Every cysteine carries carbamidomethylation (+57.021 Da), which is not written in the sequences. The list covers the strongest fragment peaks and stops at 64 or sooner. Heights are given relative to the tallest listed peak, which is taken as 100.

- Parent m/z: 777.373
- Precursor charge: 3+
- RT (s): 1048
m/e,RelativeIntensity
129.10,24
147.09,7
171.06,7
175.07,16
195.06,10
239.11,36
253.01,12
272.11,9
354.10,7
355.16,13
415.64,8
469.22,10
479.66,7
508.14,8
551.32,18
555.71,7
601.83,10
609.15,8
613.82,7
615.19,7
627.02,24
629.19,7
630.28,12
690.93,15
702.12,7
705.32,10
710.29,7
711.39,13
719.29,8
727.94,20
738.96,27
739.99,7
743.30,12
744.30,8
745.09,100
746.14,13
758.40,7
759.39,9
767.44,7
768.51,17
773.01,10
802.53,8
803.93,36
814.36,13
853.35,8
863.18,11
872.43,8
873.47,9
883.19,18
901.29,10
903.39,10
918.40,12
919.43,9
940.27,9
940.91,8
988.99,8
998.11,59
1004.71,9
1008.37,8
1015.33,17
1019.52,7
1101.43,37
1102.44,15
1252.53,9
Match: DHFSSAGAGAGGLTPTSGAQEAGGVK (0.99)
Explained intensity: 29% | Bond coverage: 11 of 25 | Protein match: Protein wings apart-like (wapl, Q9W517) | Protein positions: 128-153
Peaks accounted for:
ion	m/z
y12	1101.43
y1-18	129.10
b10-18	883.19
y12^2	551.32
b12	1015.33
y12 iso1	1102.44
b2	253.01
b16-18^2	705.32
y13^2	601.83
b4-18	469.22
y10	903.39
b10	901.29
y8	759.39
b11-18	940.27
b12^2	508.14
b9^2	415.64
b7	702.12
y1	147.09
b11^2	479.66
b14^2	615.19
b13-18^2	555.71

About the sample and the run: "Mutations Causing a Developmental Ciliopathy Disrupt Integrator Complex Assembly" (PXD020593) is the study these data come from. Organisms in this study: Drosophila melanogaster and Homo sapiens. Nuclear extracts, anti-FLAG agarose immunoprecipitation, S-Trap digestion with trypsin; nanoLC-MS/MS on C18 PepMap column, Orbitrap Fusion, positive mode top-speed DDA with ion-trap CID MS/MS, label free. Digestion enzyme: trypsin. What were the spectra measured on? Orbitrap Fusion. Fragment tolerance: 0.5 m/z.